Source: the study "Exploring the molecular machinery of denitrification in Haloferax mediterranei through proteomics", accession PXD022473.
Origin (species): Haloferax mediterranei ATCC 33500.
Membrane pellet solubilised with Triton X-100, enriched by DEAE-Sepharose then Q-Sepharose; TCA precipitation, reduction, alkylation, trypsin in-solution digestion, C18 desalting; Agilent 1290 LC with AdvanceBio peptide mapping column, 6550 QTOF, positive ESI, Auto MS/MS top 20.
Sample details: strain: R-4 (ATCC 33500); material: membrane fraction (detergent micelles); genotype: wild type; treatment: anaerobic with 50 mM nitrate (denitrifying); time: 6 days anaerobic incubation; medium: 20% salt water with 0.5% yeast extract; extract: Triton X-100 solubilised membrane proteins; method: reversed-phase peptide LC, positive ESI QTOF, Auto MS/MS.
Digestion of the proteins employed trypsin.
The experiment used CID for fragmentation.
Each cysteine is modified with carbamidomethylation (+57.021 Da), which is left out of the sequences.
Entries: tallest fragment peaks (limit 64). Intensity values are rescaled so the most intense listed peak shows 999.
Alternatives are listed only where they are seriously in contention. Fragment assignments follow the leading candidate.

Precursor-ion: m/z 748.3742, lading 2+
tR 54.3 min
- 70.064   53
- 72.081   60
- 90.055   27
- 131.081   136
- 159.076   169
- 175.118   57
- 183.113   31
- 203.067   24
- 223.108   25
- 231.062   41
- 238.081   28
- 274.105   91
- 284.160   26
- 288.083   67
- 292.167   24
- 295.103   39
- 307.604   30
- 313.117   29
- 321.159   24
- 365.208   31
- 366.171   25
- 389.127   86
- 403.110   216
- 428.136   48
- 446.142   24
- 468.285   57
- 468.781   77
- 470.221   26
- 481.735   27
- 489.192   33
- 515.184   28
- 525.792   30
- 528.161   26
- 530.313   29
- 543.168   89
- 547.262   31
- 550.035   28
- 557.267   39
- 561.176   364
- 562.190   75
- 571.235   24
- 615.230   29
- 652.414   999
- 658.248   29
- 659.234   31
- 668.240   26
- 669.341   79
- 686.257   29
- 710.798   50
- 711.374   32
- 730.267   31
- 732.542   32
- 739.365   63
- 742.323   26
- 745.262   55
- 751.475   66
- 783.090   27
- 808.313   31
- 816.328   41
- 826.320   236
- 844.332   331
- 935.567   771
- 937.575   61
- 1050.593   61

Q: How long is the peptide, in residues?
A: A total of 15 residues.

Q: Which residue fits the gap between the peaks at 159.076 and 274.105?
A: The observed gap, 115.029, agrees with the residue mass of aspartate (D), 115.027.

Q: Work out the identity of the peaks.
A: y1 175.118, y6 652.414, y7 751.475, y9 935.567, y9^2 468.285, y10 1050.593, y10^2 525.792, y13^2 669.341, b2 159.076, b3 274.105, b4 389.127, b6 561.176, b8 745.262, b9 844.332, b5-H2O 428.136, b6-H2O 543.168, b9-H2O 826.320, a2 131.081, prec-H2O^2 739.365, internal-DD-CO 203.067, internal-DD 231.062, internal-PSV 284.160, internal-DDG 288.083, internal-DDGD 403.110, imm P 70.064, imm V 72.081

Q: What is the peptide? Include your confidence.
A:
  SADDGDPSVPGPILR: high, 99%

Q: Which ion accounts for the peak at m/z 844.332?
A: The peak at m/z 844.332 is the ion b9, which here means the first 9 residues (SADDGDPSV), charge 1+.

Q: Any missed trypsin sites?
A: Zero.

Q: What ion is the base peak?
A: The signal at m/z 652.414 is annotated y6: the last 6 residues (PGPILR), charge 1+.

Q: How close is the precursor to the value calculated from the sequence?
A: With a calculated m/z of 748.3730, the error comes to +1.6 ppm.